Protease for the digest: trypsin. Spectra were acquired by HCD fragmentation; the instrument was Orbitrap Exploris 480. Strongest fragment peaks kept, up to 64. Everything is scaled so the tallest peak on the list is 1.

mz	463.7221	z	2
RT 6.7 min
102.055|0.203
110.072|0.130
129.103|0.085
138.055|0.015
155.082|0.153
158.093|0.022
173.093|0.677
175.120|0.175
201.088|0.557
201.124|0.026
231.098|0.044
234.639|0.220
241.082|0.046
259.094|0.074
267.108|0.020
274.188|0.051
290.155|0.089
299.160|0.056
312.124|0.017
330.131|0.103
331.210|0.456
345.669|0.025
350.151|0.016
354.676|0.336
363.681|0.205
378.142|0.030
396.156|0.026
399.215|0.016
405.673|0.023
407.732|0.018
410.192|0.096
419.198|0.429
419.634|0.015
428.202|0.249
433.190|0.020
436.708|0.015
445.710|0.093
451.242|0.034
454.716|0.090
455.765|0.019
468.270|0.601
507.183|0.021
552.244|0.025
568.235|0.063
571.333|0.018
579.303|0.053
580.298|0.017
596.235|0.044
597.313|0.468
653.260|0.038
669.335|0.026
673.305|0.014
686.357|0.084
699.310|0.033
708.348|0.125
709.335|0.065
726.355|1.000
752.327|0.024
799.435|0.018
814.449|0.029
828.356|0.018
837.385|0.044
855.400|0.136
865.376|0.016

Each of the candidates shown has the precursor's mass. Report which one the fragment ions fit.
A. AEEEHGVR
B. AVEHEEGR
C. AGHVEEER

Final answer: A, AEEEHGVR.

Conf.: 99%
Peak identities:
  102.055 imm(E)
  110.072 imm(H)
  158.093 y1-NH3
  173.093 a2
  175.120 y1
  201.088 b2
  231.098 internal-EE-CO
  234.639 y4 2+
  241.082 internal-EE-H2O
  259.094 internal-EE
  267.108 internal-EH
  274.188 y2
  290.155 y5-H2O 2+
  299.160 y5 2+
  330.131 b3
  331.210 y3
  354.676 y6-H2O 2+
  363.681 y6 2+
  378.142 internal-EEH-H2O
  396.156 internal-EEH
  419.198 y7-H2O 2+
  428.202 y7 2+
  451.242 y4-NH3
  454.716 precursor-H2O 2+
  468.270 y4
  568.235 a5
  579.303 y5-H2O
  596.235 b5
  597.313 y5
  653.260 b6
  708.348 y6-H2O
  709.335 y6-NH3
  726.355 y6
  752.327 b7
  837.385 y7-H2O
  855.400 y7